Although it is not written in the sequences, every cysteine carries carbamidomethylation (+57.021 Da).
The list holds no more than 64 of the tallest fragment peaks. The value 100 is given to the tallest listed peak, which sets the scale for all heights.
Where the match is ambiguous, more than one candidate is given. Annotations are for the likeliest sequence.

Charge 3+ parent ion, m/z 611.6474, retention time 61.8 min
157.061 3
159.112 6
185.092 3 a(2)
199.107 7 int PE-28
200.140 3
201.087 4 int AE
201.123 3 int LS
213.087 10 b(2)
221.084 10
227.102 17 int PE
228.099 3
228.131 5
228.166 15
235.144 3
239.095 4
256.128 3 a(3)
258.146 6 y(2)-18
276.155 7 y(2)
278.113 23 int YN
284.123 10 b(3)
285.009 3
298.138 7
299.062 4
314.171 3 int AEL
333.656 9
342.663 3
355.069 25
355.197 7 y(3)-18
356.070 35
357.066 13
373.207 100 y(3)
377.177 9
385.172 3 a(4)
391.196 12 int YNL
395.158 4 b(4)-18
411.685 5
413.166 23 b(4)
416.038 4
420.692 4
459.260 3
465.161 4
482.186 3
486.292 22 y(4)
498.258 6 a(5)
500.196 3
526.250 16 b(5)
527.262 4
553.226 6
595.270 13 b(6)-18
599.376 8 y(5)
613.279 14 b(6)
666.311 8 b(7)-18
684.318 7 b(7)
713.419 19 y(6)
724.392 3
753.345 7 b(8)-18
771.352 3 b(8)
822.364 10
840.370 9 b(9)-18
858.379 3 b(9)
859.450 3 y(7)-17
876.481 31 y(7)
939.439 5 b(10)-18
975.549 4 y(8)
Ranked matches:
* PDAELSASSVYNLLPEK [secure]
Modified residues: none; Calculated monoisotopic mass: 1831.9204 Da; Error: +0.0 ppm; Matched intensity: 67%; Species: Homo sapiens; Precursor neutral mass: 1831.920 Da

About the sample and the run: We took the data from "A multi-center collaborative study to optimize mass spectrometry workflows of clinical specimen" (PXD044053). Biological source: Homo sapiens. Digested with trypsin. MS/MS fragmentation: HCD.